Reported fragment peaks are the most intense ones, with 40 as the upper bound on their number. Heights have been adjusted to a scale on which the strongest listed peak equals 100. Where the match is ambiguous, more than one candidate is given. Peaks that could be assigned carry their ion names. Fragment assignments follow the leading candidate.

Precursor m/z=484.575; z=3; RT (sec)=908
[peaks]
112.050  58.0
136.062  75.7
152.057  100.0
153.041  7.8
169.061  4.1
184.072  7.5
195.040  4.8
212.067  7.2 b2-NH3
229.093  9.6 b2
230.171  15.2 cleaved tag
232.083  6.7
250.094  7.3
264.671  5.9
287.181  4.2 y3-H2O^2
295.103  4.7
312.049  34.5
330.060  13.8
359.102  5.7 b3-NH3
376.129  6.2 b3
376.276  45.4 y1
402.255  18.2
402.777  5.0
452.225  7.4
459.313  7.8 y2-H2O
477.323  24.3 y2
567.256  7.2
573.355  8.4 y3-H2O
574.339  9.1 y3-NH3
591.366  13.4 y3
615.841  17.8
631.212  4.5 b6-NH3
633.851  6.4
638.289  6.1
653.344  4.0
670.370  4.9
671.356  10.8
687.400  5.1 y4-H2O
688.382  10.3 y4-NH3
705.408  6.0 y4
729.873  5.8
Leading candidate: NNM(ox)QSGVNNTK(tmt), 99%
Molecular formula: C54[13C]4H99N18[15N]O22S
Monoisotopic mass: 1450.7037 Da
Explained intensity: 30%
Bond coverage: 6 of 10
Species: Homo sapiens

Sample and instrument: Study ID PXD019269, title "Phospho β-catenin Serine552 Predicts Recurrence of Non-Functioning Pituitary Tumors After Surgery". Organism(s): Homo sapiens. Sample details: material: pituitary tumour tissue; clinical group: non-functioning pituitary tumour; extract: TiO2 phosphopeptide enrichment; tmt channels: non-invasive/non-recurrent (126), invasive (127, 129), recurrent (130); fraction: bRPLC fraction 7. Proteolysis: trypsin. The measurements used LTQ Orbitrap as the mass spectrometer and HCD for fragmentation.